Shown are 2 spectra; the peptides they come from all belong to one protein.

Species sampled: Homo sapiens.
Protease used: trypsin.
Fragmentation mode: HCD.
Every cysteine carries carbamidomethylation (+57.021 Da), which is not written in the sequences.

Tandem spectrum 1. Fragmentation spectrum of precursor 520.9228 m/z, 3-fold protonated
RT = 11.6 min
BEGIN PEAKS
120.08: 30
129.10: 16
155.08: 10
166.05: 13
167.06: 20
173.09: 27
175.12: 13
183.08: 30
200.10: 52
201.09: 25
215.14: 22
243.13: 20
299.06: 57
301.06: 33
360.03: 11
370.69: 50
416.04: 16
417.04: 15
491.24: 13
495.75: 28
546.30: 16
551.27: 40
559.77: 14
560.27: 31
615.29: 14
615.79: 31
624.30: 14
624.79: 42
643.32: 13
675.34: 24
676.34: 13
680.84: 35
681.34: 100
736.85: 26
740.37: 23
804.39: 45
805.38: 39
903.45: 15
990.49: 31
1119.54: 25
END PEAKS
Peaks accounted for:
- 175.12: y1 +R
- 546.30: y4 +NKE
- 675.34: y5 +E
- 804.39: y6 +E
- 903.45: y7 +V
- 990.49: y8 +S
- 495.75: y8²⁺
- 1119.54: y9 +Q[Deamidated]
- 560.27: y9²⁺
- 624.79: y10²⁺ +E
- 681.34: y11²⁺ +L
- 200.10: b2 +AQ
- 551.27: y9-H2O²⁺
- 615.79: y10-H2O²⁺
- 736.85: y12-NH3²⁺
- 183.08: b2-NH3
- 215.14: internal LE-CO
- 243.13: internal LE
Top hit: AQLEQ[Deamidated]SVEENKER
Match probability: 98%
Alternative assignments: none found

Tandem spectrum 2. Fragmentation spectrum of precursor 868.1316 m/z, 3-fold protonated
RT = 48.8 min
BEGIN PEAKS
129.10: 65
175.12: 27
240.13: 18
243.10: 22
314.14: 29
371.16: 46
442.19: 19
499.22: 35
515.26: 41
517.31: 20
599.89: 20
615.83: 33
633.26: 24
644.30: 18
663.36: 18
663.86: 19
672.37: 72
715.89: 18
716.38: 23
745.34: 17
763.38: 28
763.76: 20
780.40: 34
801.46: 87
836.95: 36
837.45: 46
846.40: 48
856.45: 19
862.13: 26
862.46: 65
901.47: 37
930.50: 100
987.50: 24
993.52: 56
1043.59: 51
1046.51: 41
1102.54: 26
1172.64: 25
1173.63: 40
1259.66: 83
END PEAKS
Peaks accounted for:
- 175.12: y1 +R
- 517.31: y4 +QTL
- 801.46: y7 +GNL
- 930.50: y8 +E
- 1043.59: y9 +L
- 1172.64: y10 +E
- 1259.66: y11 +S
- 633.26: b5
- 615.83: b10²⁺
- 672.37: b11²⁺ +I
- 715.89: b12²⁺ +S
- 780.40: b13²⁺ +E
- 836.95: b14²⁺ +L
- 901.47: b15²⁺ +E
- 240.13: b2-H2O
- 663.36: b11-H2O²⁺
- 663.86: b11-NH3²⁺
- 862.13: precursor-H2O³⁺
- 862.46: precursor-NH3³⁺
- 837.45: b14²⁺ 13C
Top hit: KEEMDKLLDKISELEGNLQTLR
Match probability: 99%
Alternative assignments: none found

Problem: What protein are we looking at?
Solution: Neurabin-2 (PPP1R9B, Q96SB3).

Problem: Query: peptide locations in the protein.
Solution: AQLEQSVEENKER (707-719), KEEMDKLLDKISELEGNLQTLR (791-812).

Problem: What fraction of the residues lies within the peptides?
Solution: 35 of its 817 residues (4%).